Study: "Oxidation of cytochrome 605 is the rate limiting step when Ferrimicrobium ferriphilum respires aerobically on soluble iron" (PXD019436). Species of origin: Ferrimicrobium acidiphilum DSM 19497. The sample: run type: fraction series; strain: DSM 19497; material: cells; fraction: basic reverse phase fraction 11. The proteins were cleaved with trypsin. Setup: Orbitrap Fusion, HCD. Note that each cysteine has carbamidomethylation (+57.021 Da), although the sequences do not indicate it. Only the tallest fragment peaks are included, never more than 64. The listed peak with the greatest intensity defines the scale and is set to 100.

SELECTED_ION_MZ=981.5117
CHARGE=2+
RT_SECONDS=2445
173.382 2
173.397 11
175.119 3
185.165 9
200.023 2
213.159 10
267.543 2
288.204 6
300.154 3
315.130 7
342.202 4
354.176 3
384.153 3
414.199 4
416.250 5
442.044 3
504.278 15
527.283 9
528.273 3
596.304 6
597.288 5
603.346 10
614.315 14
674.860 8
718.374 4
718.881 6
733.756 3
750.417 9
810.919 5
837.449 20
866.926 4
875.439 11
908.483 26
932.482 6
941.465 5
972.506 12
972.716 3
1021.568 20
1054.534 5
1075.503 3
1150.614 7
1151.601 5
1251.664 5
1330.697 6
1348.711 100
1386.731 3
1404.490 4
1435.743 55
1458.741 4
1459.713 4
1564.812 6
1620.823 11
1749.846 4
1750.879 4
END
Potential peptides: {"VLEGQSPTELASFVSEIR": "99%"}
Mods: none
Elemental formula: C86H140N22O30
Calculated monoisotopic mass: 1961.0106 Da
From protein: Tryptophan synthase alpha chain (trpA, A0A0D8FRM7)
Position in protein: 234-251
Observed mass: 1961.009 Da
Order taken from the database: V1-L2, G4-Q5, S15-E16
Annotation:
ion	m/z
y1	175.119
a2	185.165
b2	213.159
y2	288.204
internal LEG	300.154
internal EGQ	315.130
b3	342.202
internal QSPT	414.199
y4	504.278
b5	527.283
b6-H2O	596.304
b6-NH3	597.288
y5	603.346
b6	614.315
y12++	674.860
y13++	718.374
y13++ 13C	718.881
y6	750.417
y15++	810.919
y7	837.449
y16-NH3++	866.926
y16++	875.439
y8	908.483
b9	941.465
precursor-H2O++	972.506
y9	1021.568
b10	1054.534
y10	1150.614
y11	1251.664
y12-H2O	1330.697
y12	1348.711
y13	1435.743
b14	1458.741
y15	1620.823
y16	1749.846